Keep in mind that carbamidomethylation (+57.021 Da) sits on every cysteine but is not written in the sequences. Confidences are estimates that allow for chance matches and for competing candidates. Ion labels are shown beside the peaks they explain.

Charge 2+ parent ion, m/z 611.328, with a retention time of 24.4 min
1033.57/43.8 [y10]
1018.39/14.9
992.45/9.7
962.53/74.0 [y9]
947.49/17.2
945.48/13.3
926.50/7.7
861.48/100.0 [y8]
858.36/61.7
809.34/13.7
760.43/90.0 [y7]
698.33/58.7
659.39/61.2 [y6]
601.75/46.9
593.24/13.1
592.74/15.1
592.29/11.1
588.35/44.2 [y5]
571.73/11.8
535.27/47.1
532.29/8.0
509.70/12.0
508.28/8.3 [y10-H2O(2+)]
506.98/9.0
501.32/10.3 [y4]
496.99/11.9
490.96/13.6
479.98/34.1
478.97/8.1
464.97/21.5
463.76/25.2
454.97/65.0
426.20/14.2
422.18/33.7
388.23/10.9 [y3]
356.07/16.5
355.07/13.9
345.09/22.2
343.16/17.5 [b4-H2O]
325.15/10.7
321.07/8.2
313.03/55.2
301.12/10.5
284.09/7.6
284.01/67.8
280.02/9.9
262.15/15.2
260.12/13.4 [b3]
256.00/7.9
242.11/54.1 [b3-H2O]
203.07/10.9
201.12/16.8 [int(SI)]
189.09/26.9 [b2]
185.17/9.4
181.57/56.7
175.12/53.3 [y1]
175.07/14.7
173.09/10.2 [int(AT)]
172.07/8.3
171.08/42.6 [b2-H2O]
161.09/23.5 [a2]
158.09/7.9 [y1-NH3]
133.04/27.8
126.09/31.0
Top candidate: TSATTTASINVR
Match confidence: high
Calculated mass: 1220.6361 Da | Intensity explained: 41% | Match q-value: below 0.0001 | Measured neutral mass: 1220.641 Da

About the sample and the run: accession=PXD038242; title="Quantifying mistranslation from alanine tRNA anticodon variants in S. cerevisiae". The sample was prepared from Saccharomyces cerevisiae. Sample conditions: material: cells; medium: medium lacking leucine and uracil. Digested with trypsin. The fragmentation method was HCD, and the measurements were made on Orbitrap Eclipse.